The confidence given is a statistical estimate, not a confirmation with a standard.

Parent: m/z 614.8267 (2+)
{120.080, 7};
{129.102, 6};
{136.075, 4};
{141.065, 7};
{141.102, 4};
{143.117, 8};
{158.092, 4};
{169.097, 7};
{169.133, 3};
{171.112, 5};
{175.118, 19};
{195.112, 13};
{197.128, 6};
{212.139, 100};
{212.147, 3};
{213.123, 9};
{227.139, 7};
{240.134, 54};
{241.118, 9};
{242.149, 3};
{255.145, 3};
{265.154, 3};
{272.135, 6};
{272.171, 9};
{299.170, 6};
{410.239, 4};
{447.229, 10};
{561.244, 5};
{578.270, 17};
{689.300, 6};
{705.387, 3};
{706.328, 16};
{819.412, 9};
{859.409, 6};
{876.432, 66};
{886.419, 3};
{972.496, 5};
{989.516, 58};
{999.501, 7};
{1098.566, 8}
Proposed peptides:
#1 (+26.02)-NVIGLQMGTNR [strong, 85%]
PTMs: an acetaldehyde adduct on the N-terminus | Precursor error: -0.4 ppm | Intensity explained: 79% | Bond coverage: 8 of 10 | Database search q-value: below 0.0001 | Source protein: Transgelin-2 (TAGLN2, P37802) | Location: 172-182 | Organism: Homo sapiens | Neutral mass: 1227.639 Da | Order not shown by the fragments: G8-N10
Fragment assignments:
212.139  a2
876.432  y8
989.516  y9
240.134  b2
175.118  y1
578.270  y5
706.328  y6
447.229  y4
819.412  y7
143.117  IG-CO internal
141.065  b1
859.409  y8-NH3
689.300  y6-NH3
299.170  GLQ internal
272.135  y2-NH3
972.496  y9-NH3
561.244  y5-NH3
171.112  IG internal
410.239  b4
158.092  y1-NH3
242.149  LQ internal

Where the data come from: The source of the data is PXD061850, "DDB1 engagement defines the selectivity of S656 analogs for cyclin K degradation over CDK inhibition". organism=Homo sapiens. The protease used was trypsin. Run on Q Exactive HF, fragmented with HCD.